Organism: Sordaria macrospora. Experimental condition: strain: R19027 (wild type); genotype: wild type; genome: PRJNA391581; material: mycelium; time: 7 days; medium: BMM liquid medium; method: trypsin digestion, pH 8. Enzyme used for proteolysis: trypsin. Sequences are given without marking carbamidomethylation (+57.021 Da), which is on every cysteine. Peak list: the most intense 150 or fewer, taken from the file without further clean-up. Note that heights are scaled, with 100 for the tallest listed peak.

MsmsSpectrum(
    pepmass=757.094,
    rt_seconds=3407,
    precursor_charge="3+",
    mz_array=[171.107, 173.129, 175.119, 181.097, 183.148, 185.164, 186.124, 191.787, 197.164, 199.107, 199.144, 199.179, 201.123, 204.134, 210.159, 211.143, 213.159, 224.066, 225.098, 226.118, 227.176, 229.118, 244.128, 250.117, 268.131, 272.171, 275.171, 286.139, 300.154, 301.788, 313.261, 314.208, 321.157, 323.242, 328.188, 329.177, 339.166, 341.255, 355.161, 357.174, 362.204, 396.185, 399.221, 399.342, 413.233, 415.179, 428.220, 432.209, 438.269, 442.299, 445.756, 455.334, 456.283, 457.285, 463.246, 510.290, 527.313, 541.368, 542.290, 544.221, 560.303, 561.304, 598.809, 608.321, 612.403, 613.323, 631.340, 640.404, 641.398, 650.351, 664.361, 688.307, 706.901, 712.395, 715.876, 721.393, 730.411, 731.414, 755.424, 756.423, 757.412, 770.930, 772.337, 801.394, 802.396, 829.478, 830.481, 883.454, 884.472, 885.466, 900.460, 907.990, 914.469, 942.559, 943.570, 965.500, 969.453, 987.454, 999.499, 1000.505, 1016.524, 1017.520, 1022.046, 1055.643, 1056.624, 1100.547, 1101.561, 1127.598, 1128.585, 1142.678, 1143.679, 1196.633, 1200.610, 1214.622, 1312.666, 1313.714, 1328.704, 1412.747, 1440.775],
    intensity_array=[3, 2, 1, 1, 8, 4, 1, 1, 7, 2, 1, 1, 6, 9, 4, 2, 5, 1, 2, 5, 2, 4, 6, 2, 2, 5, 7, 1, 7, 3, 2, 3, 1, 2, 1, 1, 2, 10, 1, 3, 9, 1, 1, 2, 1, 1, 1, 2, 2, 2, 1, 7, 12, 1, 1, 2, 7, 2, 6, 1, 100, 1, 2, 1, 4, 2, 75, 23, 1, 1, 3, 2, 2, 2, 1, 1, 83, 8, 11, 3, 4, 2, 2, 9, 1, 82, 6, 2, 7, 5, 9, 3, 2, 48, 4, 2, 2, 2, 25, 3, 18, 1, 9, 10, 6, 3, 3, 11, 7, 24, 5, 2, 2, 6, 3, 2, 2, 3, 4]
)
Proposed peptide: KVLDAIDEDKSLLVVAPTSAGK - very high, 99%
Mods: none
Formula: C100H173N25O34
Matched intensity: 79%
Cleavages seen: 18 of 21
Protein's organism: Sordaria macrospora
Observed mass: 2268.260 Da
Residues the ladder does not order: K1-L3, G21-K22
Matched peaks: {"560.303": "y6", "730.411": "y8", "829.478": "y9", "631.340": "y7", "942.559": "y10", "999.499": "b9", "1142.678": "y12", "640.404": "b6", "456.283": "b4", "755.424": "b7", "1127.598": "b10", "1055.643": "y11", "341.255": "b3", "204.134": "y2", "362.204": "y4", "731.414": "y8+i", "884.472": "b8", "527.313": "b5", "300.154": "int(LDA)", "275.171": "y3", "201.123": "int(SL)", "542.290": "y6-H2O", "1214.622": "b11", "244.128": "int(DK)", "830.481": "y9+i", "1143.679": "y12+i", "213.159": "int(VL)", "229.118": "int(LD)", "210.159": "b2-H2O", "185.164": "int(VL-CO)", "1440.775": "b13", "943.570": "y10+i", "357.174": "int(APTS)", "756.423": "b7+i", "1000.505": "b9+i", "664.361": "b12^2", "314.208": "int(SLL)", "613.323": "y7-H2O", "173.129": "int(SL-CO)", "211.143": "b2-NH3", "199.107": "int(PT)", "323.242": "b3-H2O", "598.809": "b11-H2O^2", "1196.633": "b11-H2O", "313.261": "a3", "227.176": "int(LL)", "712.395": "y8-H2O", "438.269": "b4-H2O", "510.290": "b5-NH3", "268.131": "int(PTS-H2O)", "442.299": "int(KSLL)", "328.188": "int(VLD)", "415.179": "int(DAID)", "463.246": "y5", "199.179": "int(LL-CO)", "399.221": "int(VLDA)", "286.139": "int(PTS)", "181.097": "int(PT-H2O)", "199.144": "int(VV)", "186.124": "y2-H2O", "561.304": "y6+i", "457.285": "b4+i"}